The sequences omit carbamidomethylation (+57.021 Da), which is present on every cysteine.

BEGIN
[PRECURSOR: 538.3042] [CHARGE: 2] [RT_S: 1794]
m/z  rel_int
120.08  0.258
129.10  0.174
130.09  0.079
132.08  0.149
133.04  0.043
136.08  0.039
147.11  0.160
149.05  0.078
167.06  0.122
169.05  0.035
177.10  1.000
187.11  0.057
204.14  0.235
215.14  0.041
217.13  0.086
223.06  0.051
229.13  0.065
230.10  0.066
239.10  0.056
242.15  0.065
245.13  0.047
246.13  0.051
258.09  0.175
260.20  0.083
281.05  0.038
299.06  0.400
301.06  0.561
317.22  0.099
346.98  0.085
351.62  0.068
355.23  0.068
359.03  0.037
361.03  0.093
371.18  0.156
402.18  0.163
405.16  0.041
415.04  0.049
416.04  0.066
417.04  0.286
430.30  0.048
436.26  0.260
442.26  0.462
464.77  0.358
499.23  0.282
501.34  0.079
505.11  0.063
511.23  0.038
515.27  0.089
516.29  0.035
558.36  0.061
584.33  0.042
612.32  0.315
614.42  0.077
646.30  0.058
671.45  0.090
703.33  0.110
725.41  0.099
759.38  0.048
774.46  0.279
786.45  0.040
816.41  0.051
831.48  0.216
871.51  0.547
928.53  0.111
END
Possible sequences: no reliable match

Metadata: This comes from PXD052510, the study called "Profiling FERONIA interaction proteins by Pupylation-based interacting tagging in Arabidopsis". Sample source (organism): Arabidopsis thaliana. Recorded for this sample: strain: Col-0; extract: anti-FLAG immunoprecipitation of pupylated proteins. Proteins were cut into peptides with trypsin. For these measurements the instrument was Orbitrap Fusion Lumos and fragmentation was done by HCD.